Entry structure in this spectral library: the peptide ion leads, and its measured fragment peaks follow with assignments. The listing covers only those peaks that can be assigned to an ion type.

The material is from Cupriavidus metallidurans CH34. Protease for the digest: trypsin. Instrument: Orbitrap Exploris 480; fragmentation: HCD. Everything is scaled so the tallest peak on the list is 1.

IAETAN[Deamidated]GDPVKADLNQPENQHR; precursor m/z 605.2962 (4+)
(173.055 0.050) = int. N[Deamidated]G,(173.092 0.211) = int. TA,(175.119 0.337) = y1,(185.092 0.097) = int. DP-CO,(185.128 0.352) = b2,
(187.071 0.052) = int. AN[Deamidated],(201.087 0.216) = int. AE,(213.087 0.101) = int. DP,(284.123 0.094) = int. AET-H2O,(288.083 0.049) = int. N[Deamidated]GD,
(288.118 0.051) = int. TAN[Deamidated],(302.133 0.080) = int. AET,(312.180 0.053) = y2,(314.171 0.056) = b3,(390.689 0.209) = y6²⁺,
(445.717 0.057) = y7-H2O²⁺,(446.207 0.076) = y7-NH3²⁺,(511.287 0.071) = int. PVKAD,(537.244 0.050) = y4-NH3,(554.275 0.132) = y4,
(683.327 0.126) = y5,(725.365 0.069) = y12²⁺,(763.348 0.094) = y6-NH3,(780.374 1.000) = y6,(814.909 0.095) = y14-NH3²⁺,
(823.424 0.202) = y14²⁺,(868.420 0.089) = b17²⁺,(891.404 0.061) = y7-NH3,(908.432 0.090) = y7,(909.441 0.096) = y16²⁺,
(958.445 0.055) = y17-NH3²⁺,(966.958 0.059) = y17²⁺,(1005.450 0.048) = y8-NH3,(1022.472 0.098) = y8,(1250.587 0.051) = y10,
(1321.617 0.097) = y11
Reliability: 0.98

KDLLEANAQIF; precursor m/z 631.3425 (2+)
(166.086 1.000) = y1,(226.119 0.135) = b2-H2O,(244.130 0.245) = b2,(257.124 0.199) = int. ANA,(279.170 0.538) = y2,
(314.147 0.137) = int. NAQ,(339.202 0.085) = b3-H2O,(357.215 0.267) = b3,(385.184 0.122) = int. ANAQ,(386.169 0.099) = int. EANA,
(392.715 0.184) = b7²⁺,(419.718 0.079) = b8-NH3²⁺,(428.232 0.346) = b8²⁺,(442.303 0.078) = a4,(470.298 0.316) = b4,
(581.329 0.112) = b5-H2O,(599.340 0.559) = b5,(670.377 0.445) = b6,(766.412 0.092) = b7-H2O,(767.394 0.258) = b7-NH3,
(784.419 0.865) = b7,(837.445 0.100) = b8-H2O,(838.435 0.167) = b8-NH3,(855.458 0.625) = b8,(955.520 0.079) = a9,
(965.503 0.112) = b9-H2O,(966.490 0.320) = b9-NH3,(983.515 0.875) = b9
Reliability: 0.99

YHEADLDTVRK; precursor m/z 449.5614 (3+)
(147.113 0.984) = y1,(301.129 1.000) = b2,(402.280 0.297) = y3,(430.173 0.257) = b3,(503.330 0.801) = y4,
(616.236 0.592) = b5,(618.355 0.797) = y5
Reliability: 0.99